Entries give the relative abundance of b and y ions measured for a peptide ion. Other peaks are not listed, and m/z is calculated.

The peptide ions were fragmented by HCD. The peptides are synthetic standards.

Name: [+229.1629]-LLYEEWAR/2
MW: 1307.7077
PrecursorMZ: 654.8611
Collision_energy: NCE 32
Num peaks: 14
175.119 62 y1
246.156 6 y2
343.254 52 b1
432.235 48 y3
456.338 29 b2
561.278 34 y4
619.402 20 b3
690.321 10 y5
748.444 46 b4
853.384 36 y6
877.487 100 b5
966.468 61 y7
1063.566 28 b6
1134.603 25 b7

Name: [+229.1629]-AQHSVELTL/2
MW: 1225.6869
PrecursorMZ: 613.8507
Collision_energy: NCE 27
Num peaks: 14
233.150 12 y2
327.182 9 b4²⁺
346.234 2 y3
376.716 10 b5²⁺
429.266 1 b2
441.238 100 b6²⁺
475.276 2 y4
497.780 68 b7²⁺
548.303 34 b8²⁺
566.325 5 b3
653.357 3 b4
752.425 6 b5
881.468 5 b6
994.552 3 b7

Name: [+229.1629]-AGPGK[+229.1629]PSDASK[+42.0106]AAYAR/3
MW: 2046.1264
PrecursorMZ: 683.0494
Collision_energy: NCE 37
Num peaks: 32
175.119 71 y1
246.156 9 y2
301.207 51 b1
358.229 37 b2
409.219 8 y3
435.284 69 b5²⁺
455.282 1 b3
480.257 9 y4
483.810 2 b6²⁺
512.303 5 b4
527.326 7 b7²⁺
551.294 10 y5
584.840 100 b8²⁺
589.794 2 y11²⁺
620.359 16 b9²⁺
663.875 22 b10²⁺
721.399 5 y6
748.927 29 b11²⁺
768.423 5 y12²⁺
784.446 31 b12²⁺
796.933 3 y13²⁺
808.431 7 y7
819.964 28 b13²⁺
845.460 16 y14²⁺
869.561 2 b5
873.970 34 y15²⁺
879.468 56 y8
901.496 6 b14²⁺
937.015 13 b15²⁺
994.495 7 y9
1081.527 5 y10
1178.580 42 y11

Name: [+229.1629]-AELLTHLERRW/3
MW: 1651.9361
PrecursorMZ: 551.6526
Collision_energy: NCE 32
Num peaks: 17
205.097 29 y1
259.153 100 y3²⁺
301.207 13 b1
361.198 13 y2
380.217 10 y5²⁺
430.250 43 b2
447.766 36 b6²⁺
517.299 15 y3
543.334 80 b3
568.829 27 b8²⁺
612.354 25 y9²⁺
646.880 43 b9²⁺
656.418 73 b4
724.930 18 b10²⁺
757.466 83 b5
759.426 14 y5
1136.651 47 b8

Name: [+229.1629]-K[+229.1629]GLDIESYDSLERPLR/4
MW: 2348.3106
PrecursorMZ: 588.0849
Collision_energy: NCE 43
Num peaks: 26
175.119 36 y1
271.182 15 y4²⁺
288.203 3 y2
294.218 6 b1²⁺
322.728 4 b2²⁺
335.703 2 y5²⁺
379.270 6 b3²⁺
385.256 26 y3
392.245 2 y6²⁺
435.761 55 y7²⁺
436.784 100 b4²⁺
493.326 12 b5²⁺
541.357 3 y4
557.847 29 b6²⁺
574.807 1 y9²⁺
601.363 17 b7²⁺
618.323 7 y10²⁺
655.695 1 b13³⁺
670.399 2 y5
725.740 1 b15³⁺
739.386 8 y12²⁺
740.408 19 b9²⁺
783.924 3 b10²⁺
796.899 1 y13²⁺
870.516 3 y7
872.561 4 b4

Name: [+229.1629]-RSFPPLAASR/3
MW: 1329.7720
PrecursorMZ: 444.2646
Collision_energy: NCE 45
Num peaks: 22
175.119 100 y1
193.639 71 b1²⁺
237.155 48 b2²⁺
262.151 10 y2
307.685 5 y6²⁺
310.690 31 b3²⁺
333.188 17 y3
356.211 3 y7²⁺
359.216 84 b4²⁺
386.271 16 b1
404.225 55 y4
407.742 59 b5²⁺
464.284 14 b6²⁺
473.303 12 b2
499.803 7 b7²⁺
517.309 39 y5
614.362 58 y6
620.372 13 b3
711.415 15 y7
858.483 2 y8
927.561 2 b6
945.515 4 y9